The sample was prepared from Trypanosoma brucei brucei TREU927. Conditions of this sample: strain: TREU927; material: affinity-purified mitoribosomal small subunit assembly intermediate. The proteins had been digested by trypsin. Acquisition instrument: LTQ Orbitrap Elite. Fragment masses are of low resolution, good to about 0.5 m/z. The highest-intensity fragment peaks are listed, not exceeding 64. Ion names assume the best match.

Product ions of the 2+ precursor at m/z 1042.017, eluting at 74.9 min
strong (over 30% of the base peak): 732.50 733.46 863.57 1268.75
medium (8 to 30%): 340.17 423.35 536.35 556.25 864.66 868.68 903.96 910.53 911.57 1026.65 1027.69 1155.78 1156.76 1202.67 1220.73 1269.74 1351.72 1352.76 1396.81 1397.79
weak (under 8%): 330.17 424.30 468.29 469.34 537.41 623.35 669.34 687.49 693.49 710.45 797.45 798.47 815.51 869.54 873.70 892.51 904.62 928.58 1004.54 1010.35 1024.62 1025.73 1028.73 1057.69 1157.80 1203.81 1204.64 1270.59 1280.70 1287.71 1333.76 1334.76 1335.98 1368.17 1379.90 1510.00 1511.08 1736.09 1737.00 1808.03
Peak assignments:
  423.35 y3 +FTR
  536.35 y4 +L
  732.50 y6 +PV
  863.57 y7 +M
  1026.65 y8 +Y
  1155.78 y9 +E
  1268.75 y10 +L
  1396.81 y11 +Q
  1510.00 y12 +L
  1736.09 y14 +PE
  868.68 y14++
  903.96 y15++ +A
  687.49 b6
  815.51 b7 +Q
  928.58 b8 +L
  1057.69 b9 +E
  1220.73 b10 +Y
  1351.72 b11 +M
  1808.03 b15
  1379.90 y11-NH3
  330.17 b3-H2O
  556.25 b5-H2O
  669.34 b6-H2O
  797.45 b7-H2O
  910.53 b8-H2O
  1202.67 b10-H2O
  1333.76 b11-H2O
  424.30 y3 iso1
  537.41 y4 iso1
  733.46 y6 iso1
  864.66 y7 iso1
  911.57 b8-H2O iso1
  1027.69 y8 iso1
  1156.76 y9 iso1
  1203.81 b10-H2O iso1
  1269.74 y10 iso1
  1352.76 b11 iso1
  1397.79 y11 iso1
  1511.08 y12 iso1
  1737.00 y14 iso1
Candidate: EM(+15.99)APELQLEYMPVLFTR
Reliability: 99%
PTMs: oxidation on M2
Calculated monoisotopic mass: 2082.0166 Da
Explained intensity: 85%
Bonds covered: 12 of 16
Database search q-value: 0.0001
Protein: Uncharacterized protein (Tb06.4F7.230, Q586A6)
Organism: Trypanosoma brucei
Neutral mass: 2082.019 Da
Residues the ladder does not order: E1-M2, P4-E5, P12-V13, T16-R17